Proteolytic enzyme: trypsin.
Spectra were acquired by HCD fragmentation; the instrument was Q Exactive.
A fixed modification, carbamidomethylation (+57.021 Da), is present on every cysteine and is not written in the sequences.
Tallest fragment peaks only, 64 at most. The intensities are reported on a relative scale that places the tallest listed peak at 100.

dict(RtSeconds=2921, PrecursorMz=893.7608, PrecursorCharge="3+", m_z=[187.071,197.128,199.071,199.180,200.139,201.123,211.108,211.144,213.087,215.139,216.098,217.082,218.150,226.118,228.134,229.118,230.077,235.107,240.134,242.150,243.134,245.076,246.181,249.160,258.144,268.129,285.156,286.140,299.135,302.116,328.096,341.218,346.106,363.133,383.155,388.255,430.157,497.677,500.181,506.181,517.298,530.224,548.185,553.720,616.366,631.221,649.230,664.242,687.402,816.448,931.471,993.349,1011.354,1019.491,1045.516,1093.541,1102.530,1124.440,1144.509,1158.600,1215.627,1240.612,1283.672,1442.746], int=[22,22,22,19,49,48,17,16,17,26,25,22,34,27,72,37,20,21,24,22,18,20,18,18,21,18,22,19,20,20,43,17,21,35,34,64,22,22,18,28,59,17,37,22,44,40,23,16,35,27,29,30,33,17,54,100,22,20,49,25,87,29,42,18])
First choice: QSM(ox)PGMM(ox)DTILNLGLNDEAVEGLAK
Confidence: moderate
Close rivals: QSM(ox)PGM(ox)MDTILNLGLNDEAVEGLAK (very low)
Same sequence; the site is what is uncertain.
Precursor neutral mass: 2678.261 Da
What each peak is (best match): 199.071 (b2-NH3), 200.139 (y2-H2O), 201.123 (y2-NH3), 216.098 (b2), 218.150 (y2), 242.150 (int GLA), 268.129 (int VEG-H2O), 285.156 (int NLG), 286.140 (int VEG), 299.135 (b3-CH4SO), 302.116 (int M(ox)PG), 341.218 (int ILN), 346.106 (b3-NH3), 363.133 (b3), 388.255 (y4), 430.157 (int NDEA), 500.181 (b5-NH3), 517.298 (y5), 548.185 (int PGMM(ox)D), 616.366 (y6), 631.221 (b6-NH3), 649.230 (int PGMM(ox)DT), 687.402 (y7), 816.448 (y8), 931.471 (y9), 993.349 (b9-H2O), 1011.354 (b9), 1045.516 (y10), 1124.440 (b10), 1158.600 (y11), 1215.627 (y12), 1442.746 (y14)